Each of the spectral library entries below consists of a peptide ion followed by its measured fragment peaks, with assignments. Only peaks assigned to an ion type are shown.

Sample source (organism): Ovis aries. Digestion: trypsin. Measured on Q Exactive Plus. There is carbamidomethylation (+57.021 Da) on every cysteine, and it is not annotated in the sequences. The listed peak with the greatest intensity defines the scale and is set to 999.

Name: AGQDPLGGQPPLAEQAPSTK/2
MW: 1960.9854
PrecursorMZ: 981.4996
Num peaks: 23
226.1179 58 internal-QP
301.1151 49 internal-GQD
372.1505 100 b4
432.2450 264 y4
453.2472 118 internal-PLGGQ
503.2833 89 y5
508.2760 51 internal-PPLAE
582.2872 67 b6
631.3422 61 y6
636.3367 68 internal-PPLAEQ
639.3087 65 b7
696.3346 70 b8
760.3821 75 y7
807.3652 56 b9-NH3
824.3874 165 b9
831.4249 98 y8
1041.5585 125 y10
1120.5999 49 y11-H2O
1121.5945 57 y11-NH3
1138.6100 999 y11
1323.7026 64 y13
1380.7186 169 y14
1590.8506 73 y16
Match confidence: 99%